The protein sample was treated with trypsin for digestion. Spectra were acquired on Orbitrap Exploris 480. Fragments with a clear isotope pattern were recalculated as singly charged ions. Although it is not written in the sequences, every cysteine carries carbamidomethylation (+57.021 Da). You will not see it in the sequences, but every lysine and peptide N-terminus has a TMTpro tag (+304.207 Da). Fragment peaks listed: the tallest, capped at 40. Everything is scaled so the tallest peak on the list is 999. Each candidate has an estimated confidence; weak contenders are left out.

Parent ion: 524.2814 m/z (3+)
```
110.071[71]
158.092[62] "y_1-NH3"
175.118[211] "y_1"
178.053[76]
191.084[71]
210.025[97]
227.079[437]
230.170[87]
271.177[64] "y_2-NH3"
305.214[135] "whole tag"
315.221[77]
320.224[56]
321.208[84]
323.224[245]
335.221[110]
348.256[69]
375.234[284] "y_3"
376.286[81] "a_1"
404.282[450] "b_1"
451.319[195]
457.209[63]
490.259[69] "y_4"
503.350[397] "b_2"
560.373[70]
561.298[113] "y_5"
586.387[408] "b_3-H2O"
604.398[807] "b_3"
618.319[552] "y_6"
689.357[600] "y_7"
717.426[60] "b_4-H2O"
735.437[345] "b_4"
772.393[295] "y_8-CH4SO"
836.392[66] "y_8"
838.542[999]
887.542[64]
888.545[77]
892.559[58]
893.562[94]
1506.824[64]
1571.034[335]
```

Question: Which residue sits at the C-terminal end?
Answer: R, arginine.

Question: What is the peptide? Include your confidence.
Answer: {"VVTMM(+15.99)AGADSIR": "high, 99%"}

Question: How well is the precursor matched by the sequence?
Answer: Theoretical m/z = 524.2799, thus error = +2.8 ppm.

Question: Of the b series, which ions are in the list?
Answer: b1, b2, b3 and b4.